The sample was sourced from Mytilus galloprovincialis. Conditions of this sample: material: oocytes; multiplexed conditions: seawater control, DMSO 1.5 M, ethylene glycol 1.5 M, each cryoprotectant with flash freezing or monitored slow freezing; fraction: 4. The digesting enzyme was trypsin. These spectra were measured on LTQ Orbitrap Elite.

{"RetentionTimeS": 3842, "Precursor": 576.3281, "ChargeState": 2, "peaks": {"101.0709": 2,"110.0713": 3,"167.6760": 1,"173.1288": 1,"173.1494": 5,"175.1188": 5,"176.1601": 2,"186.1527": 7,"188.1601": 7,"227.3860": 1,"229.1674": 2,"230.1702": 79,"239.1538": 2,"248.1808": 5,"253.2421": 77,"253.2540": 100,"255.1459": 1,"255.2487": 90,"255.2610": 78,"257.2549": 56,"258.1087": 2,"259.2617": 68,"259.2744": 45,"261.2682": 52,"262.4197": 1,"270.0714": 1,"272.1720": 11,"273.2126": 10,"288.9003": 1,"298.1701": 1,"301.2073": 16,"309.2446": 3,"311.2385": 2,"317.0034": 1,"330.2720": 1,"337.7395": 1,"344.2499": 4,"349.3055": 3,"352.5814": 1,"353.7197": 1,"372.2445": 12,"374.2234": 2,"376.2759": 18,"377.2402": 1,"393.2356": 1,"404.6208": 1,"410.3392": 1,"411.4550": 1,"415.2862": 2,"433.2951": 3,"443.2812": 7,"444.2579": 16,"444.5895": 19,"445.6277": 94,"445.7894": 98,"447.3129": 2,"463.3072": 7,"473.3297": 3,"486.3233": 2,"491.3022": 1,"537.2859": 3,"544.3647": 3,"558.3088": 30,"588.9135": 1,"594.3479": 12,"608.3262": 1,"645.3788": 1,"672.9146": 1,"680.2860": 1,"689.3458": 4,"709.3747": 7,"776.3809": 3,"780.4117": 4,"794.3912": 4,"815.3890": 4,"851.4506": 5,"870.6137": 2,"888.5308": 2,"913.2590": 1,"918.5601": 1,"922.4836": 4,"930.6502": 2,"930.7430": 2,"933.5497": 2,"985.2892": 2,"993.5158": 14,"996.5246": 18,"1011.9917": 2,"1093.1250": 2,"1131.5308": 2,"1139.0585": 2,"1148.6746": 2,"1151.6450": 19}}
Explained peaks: [(230.1702, "whole tag"), (273.2126, "a1"), (301.2073, "b1"), (344.2499, "a2"), (372.2445, "b2"), (376.2759, "y1"), (415.2862, "a3"), (443.2812, "b3"), (463.3072, "y2"), (558.3088, "b4"), (594.3479, "y3"), (689.3458, "b5"), (709.3747, "y4"), (776.3809, "b6"), (780.4117, "y5"), (851.4506, "y6"), (1151.6450, "p")]
Plausible peptides:
  [TMT6plex]-AAAN[Deamidated]MSK[TMT6plex] (0.85)
Elemental formula: C43[13C]8H88N10[15N]2O15S
Calculated mass: 1150.6422 Da
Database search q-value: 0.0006
Source protein: Uncharacterized protein (MGAL_10B086024, A0A8B6DCX7)
Residues: 138-144
Neutral mass: 1150.642 Da